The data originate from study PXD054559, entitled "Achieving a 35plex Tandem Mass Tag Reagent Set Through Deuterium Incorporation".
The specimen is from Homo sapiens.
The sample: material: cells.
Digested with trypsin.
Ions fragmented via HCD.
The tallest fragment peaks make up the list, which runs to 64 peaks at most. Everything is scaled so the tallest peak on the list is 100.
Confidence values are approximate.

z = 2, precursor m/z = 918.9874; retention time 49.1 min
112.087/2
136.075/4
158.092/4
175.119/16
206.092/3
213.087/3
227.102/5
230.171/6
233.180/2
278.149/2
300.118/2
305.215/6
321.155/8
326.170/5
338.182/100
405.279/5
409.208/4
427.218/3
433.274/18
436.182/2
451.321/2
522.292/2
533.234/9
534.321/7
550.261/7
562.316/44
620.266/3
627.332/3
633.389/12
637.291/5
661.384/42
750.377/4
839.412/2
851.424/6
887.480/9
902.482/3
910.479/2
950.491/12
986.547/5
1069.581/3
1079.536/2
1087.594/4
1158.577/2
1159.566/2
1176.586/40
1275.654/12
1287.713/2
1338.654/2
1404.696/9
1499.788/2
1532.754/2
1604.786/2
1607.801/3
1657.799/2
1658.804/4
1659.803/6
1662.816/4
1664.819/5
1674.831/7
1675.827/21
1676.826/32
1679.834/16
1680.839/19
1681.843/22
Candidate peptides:
- [+304.2071]-QEVPEVTLSPDYR: 99%
Monoisotopic mass: 1835.9590 Da; Precursor mass error: +0.7 ppm; Matched intensity: 72%; Bonds covered: 11 of 12; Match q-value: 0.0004; Protein match: Puratrophin-1 (PLEKHG4, Q58EX7); Residues: 406-418; Taxon: Homo sapiens; Neutral mass: 1835.960 Da
Peak identities:
| m/z | ion |
|---|---|
| 175.12 | y1 |
| 338.18 | y2 |
| 550.26 | y4 |
| 637.29 | y5 |
| 750.38 | y6 |
| 851.42 | y7 |
| 950.49 | y8 |
| 1079.54 | y9 |
| 1176.59 | y10 |
| 1275.65 | y11 |
| 1404.70 | y12 |
| 433.27 | b1 |
| 562.32 | b2 |
| 661.38 | b3 |
| 887.48 | b5 |
| 986.55 | b6 |
| 1087.59 | b7 |
| 1287.71 | b9 |
| 1499.79 | b11 |
| 158.09 | y1-NH3 |
| 321.16 | y2-NH3 |
| 436.18 | y3-NH3 |
| 533.23 | y4-NH3 |
| 620.27 | y5-NH3 |
| 1158.58 | y10-H2O |
| 1159.57 | y10-NH3 |
| 1069.58 | b7-H2O |
| 405.28 | a1 |
| 534.32 | a2 |
| 633.39 | a3 |
| 910.48 | precursor-NH3^2 |
| 213.09 | int PD |
| 227.10 | int PE |
| 300.12 | int SPD |
| 326.17 | int EVP |
| 427.22 | int PEVT |
| 627.33 | int PEVTLS |
| 112.09 | imm. R-NH3 |
| 136.08 | imm. Y |
| 305.22 | intact tag |